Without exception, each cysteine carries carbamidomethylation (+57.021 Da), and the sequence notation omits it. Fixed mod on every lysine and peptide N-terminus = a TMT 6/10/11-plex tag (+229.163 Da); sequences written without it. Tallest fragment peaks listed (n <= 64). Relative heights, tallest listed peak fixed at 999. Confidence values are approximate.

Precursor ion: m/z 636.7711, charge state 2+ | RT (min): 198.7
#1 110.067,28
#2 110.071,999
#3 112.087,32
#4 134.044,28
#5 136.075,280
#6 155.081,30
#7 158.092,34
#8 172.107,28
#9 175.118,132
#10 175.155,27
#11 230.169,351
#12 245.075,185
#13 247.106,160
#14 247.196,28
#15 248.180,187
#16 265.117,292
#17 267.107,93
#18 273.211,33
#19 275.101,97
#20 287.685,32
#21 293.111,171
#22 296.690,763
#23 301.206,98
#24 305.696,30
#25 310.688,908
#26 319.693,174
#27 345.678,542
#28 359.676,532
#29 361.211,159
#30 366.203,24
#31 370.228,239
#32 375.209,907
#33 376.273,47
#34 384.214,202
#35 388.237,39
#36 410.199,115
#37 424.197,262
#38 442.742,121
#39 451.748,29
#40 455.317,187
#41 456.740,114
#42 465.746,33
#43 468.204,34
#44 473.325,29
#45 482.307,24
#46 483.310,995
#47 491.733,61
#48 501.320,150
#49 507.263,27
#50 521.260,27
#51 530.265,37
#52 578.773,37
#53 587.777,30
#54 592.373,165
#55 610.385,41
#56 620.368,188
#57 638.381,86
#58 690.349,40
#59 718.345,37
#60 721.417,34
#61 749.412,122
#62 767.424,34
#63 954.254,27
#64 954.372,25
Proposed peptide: AS(+79.97)LHEYED
Conf.: secure
PTMs: phosphorylation on S2
Elemental formula: C49[13C]4H79N11[15N]O22P
Theoretical neutral mass: 1271.5274 Da
Precursor error: +0.2 ppm
Explained intensity: 64%
Backbone bonds with an ion: 5 of 7
Order taken from the database: L3-H4, Y6-E7
Annotated peaks: 134.04 is y1 +D, 301.21 is b1 +A, 468.20 is b2 +S(+79.97), 718.35 is b4 +LH, 359.68 is b4 2+, 424.20 is b5 2+ +E, 245.08 is y2-H2O, 370.23 is b2-H3PO4, 483.31 is b3-H3PO4, 620.37 is b4-H3PO4, 310.69 is b4-H3PO4 2+, 749.41 is b5-H3PO4, 375.21 is b5-H3PO4 2+, 456.74 is b6-H3PO4 2+, 521.26 is b7-H3PO4 2+, 273.21 is a1, 690.35 is a4, 587.78 is precursor-H3PO4 2+, 265.12 is int EY-CO, 267.11 is int HE, 275.10 is int EY-H2O, 293.11 is int EY, 110.07 is H immonium, 136.08 is Y immonium, 230.17 is tag ion

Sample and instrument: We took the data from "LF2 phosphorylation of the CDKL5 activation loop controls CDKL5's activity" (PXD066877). The sample is from Chlamydomonas reinhardtii. Experimental condition: method: TMT 6-plex, Q Exactive Plus. Peptides were generated by digestion with trypsin. Note that fragmentation was by HCD.